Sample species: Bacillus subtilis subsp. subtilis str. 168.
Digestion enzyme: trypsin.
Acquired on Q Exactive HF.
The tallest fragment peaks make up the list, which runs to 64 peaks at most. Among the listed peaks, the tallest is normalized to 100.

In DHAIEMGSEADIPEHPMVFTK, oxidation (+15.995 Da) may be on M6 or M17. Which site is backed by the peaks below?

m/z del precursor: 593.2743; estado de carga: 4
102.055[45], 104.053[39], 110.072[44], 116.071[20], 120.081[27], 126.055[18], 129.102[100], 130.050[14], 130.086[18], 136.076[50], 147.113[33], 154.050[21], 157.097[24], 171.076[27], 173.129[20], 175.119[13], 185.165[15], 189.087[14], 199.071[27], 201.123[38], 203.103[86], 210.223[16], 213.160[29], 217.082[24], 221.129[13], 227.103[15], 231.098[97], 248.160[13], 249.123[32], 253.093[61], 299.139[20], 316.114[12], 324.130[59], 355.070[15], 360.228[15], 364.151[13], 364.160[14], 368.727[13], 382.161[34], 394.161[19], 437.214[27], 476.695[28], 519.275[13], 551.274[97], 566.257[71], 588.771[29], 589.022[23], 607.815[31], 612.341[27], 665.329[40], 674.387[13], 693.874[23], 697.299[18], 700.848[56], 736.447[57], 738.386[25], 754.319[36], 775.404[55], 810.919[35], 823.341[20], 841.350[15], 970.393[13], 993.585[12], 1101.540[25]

ion(s): y9++ at 551.274, y11++ at 665.329 and y12++ at 700.848 | fits: M17 | does not fit: M6. The peptide is DHAIEMGSEADIPEHPM(ox)VFTK; the site is M17.

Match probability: 99%
Marked peaks: 102.055 is imm(E), 104.053 is imm(M), 110.072 is imm(H), 116.071 is y2-NH3++, 120.081 is imm(F), 129.102 is y1-H2O+, 130.086 is y1-NH3+, 147.113 is y1+, 189.087 is int. SE-CO, 199.071 is int. SE-H2O, 217.082 is int. SE, 221.129 is int. FT-CO, 227.103 is int. PE, 248.160 is y2+, 249.123 is int. FT, 253.093 is b2+, 316.114 is int. EAD, 324.130 is b3+, 364.160 is int. PEH, 437.214 is b4+, 476.695 is b9-H2O++, 519.275 is y9-CH4SO++, 551.274 is y9++, 566.257 is b5+, 588.771 is precursor-H2O++++, 589.022 is precursor-NH3++++, 607.815 is y10++, 665.329 is y11++, 674.387 is y6-CH4SO+, 697.299 is b6+, 700.848 is y12++, 738.386 is y6+, 754.319 is b7+, 823.341 is b8-H2O+, 841.350 is b8+, 970.393 is b9+, 1101.540 is y9+